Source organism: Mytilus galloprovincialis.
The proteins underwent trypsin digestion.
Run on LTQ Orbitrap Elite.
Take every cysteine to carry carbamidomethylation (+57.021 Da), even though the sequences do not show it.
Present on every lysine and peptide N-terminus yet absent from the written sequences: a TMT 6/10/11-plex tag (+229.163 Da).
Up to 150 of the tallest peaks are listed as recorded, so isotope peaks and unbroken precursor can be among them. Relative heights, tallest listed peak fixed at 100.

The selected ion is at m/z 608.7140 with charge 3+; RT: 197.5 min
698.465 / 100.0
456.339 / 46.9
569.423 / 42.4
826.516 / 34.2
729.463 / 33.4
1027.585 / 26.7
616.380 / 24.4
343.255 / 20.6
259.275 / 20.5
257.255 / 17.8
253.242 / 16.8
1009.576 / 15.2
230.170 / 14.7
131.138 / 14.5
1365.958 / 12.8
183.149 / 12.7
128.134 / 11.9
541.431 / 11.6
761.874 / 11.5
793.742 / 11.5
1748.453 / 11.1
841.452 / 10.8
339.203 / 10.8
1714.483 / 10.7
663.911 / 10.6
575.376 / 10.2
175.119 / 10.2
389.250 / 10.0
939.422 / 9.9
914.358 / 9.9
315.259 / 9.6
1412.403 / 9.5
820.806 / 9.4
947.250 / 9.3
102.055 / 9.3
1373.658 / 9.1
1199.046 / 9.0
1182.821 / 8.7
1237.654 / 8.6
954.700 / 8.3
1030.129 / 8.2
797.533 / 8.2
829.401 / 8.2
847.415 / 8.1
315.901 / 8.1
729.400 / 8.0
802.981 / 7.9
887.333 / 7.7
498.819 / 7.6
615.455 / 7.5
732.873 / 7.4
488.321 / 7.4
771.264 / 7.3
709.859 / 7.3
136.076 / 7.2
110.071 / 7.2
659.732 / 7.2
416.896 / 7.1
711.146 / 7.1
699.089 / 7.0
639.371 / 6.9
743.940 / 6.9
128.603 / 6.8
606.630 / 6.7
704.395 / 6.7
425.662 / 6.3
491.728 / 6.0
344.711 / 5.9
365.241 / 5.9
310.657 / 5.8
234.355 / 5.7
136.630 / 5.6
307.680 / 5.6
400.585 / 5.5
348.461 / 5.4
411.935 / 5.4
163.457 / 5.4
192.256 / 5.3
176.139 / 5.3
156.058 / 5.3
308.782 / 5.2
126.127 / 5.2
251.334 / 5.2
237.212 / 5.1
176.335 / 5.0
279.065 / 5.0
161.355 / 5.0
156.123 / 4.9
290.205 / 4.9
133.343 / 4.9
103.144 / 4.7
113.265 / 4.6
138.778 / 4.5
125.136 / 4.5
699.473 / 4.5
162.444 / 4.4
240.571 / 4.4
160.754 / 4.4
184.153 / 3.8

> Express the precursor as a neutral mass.
With 1.00728 as the proton mass, (m/z − 1.00728) × 3 = 1823.120 Da.

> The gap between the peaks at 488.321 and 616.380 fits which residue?
The observed gap, 128.059, agrees with the residue mass of glutamine (Q), 128.059.

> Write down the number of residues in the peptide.
The peptide has 15 residues.

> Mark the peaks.
175.12 y1 +R | 389.25 y3 +LT | 488.32 y4 +V | 616.38 y5 +Q | 729.46 y6 +L | 826.52 y7 +P | 1027.59 y10 +GGS | 343.26 b1 +I | 456.34 b2 +I | 569.42 b3 +L | 698.47 b4 +E | 797.53 b5 +V | 1009.58 y10-H2O | 315.26 a1 | 541.43 a3 | 339.20 internal PLQ | 102.06 immonium E | 230.17 whole tag | 126.13 reporter | 128.13 reporter | 131.14 reporter | 699.47 b4 13C

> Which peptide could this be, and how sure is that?
IILEVGGSPLQVLTR 0.90

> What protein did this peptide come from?
Uncharacterized protein (MGAL_10B063325, A0A8B6DED3), residues 270 to 284.

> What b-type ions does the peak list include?
b1, b2, b3, b4 and b5.

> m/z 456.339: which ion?
m/z 456.339 is due to b2, that is, the first 2 residues (II), charge 1+.

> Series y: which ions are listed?
y1, y3, y4, y5, y6, y7 and y10.